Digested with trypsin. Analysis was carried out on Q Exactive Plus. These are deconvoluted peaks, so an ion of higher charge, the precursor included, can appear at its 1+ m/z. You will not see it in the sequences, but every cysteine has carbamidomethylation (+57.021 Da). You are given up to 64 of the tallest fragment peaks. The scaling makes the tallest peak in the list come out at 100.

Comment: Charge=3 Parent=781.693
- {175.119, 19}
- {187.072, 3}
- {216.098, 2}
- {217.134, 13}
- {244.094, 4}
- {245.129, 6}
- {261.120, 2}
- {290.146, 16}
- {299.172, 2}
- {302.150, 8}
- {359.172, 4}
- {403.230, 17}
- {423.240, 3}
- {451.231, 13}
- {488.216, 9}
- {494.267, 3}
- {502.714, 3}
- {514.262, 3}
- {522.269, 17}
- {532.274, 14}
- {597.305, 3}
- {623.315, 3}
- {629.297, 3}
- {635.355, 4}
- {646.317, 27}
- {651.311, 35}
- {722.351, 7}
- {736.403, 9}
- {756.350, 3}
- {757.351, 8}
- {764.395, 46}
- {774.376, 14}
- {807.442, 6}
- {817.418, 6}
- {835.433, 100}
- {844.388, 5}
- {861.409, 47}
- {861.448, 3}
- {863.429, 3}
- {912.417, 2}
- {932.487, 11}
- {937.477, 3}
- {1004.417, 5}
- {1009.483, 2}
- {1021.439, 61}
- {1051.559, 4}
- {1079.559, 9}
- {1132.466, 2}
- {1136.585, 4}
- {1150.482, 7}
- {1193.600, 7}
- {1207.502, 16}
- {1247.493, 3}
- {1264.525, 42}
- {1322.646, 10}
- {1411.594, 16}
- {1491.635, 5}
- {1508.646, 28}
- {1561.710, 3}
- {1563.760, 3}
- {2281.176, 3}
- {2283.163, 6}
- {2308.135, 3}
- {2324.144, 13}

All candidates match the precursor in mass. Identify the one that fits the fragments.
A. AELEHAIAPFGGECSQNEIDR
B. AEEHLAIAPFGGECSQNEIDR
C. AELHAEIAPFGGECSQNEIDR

Answer: C, AELHAEIAPFGGECSQNEIDR. b and y ions with a match: 22 for A, 22 for B and 24 for C.

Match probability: 0.99
Interpreted peaks:
175.12: y(1)
187.07: internal GE
216.10: internal SQ
217.13: internal PF-28
244.09: internal NE
245.13: internal PF
290.15: y(2)
302.15: internal PFG
359.17: internal PFGG
403.23: y(3)
451.23: b(4)
488.22: internal PFGGE
502.71: y(8)-17^2
514.26: y(4)-18
522.27: b(5)
532.27: y(4)
597.31: b(12)^2
623.32: a(6)
629.30: y(5)-17
646.32: y(5)
651.31: b(6)
736.40: a(7)
757.35: y(6)-17
764.40: b(7)
774.38: y(6)
807.44: a(8)
817.42: b(8)-18
835.43: b(8)
844.39: y(7)-17
861.41: y(7)
932.49: b(9)
1004.42: y(8)-17
1021.44: y(8)
1051.56: a(10)
1079.56: b(10)
1132.47: y(9)-18
1136.59: b(11)
1150.48: y(9)
1193.60: b(12)
1207.50: y(10)
1247.49: y(11)-17
1264.53: y(11)
1322.65: b(13)
1411.59: y(12)
1508.65: y(13)